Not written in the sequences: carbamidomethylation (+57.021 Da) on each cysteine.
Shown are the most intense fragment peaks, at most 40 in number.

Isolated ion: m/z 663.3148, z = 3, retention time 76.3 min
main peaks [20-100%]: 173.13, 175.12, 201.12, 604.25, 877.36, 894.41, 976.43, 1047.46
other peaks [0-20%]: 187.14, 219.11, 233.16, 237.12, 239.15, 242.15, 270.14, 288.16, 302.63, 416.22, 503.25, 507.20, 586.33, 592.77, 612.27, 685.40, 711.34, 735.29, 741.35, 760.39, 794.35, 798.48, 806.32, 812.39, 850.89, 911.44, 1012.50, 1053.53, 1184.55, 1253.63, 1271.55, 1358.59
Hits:
1. SLSLTQSSHAVAAMPCGDR [high, 99%]
Formula: C80H134N26O29S2; Mass error: -1.3 ppm; Cleavages seen: 14 of 18; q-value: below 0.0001; Taxon: Mus musculus; Precursor neutral mass: 1986.923 Da; Stretches of unproven order: S1-L2, T5-Q6, C16-D18
Explained peaks:
ion	m/z
y1 +R	175.12
y4 +CGD	507.20
y5 +P	604.25
y5 2+	302.63
y6 +M	735.29
y7 +A	806.32
y8 +A	877.36
y9 +V	976.43
y10 +A	1047.46
y11 2+ +H	592.77
y12 +S	1271.55
y13 +S	1358.59
y15 2+ +TQ	794.35
y16 2+ +L	850.89
y17 2+ +S	894.41
b2 +SL	201.12
b3 +S	288.16
b10	1012.50
b13 +VAA	1253.63
b3-H2O	270.14
b16-H2O 2+	812.39
a2	173.13
int. AVA	242.15

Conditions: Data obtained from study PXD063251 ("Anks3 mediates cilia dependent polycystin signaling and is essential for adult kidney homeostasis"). The biological material was derived from Mus musculus. Conditions of this sample: strain: Pkd1 flox/flox; Pax8rtTA; TetOCre; material: primary kidney cell culture; extract: anti-Anks3 immunoprecipitate, 75 kDa gel band. The protease used was trypsin. The mass spectrometer used for acquisition was Q Exactive Plus.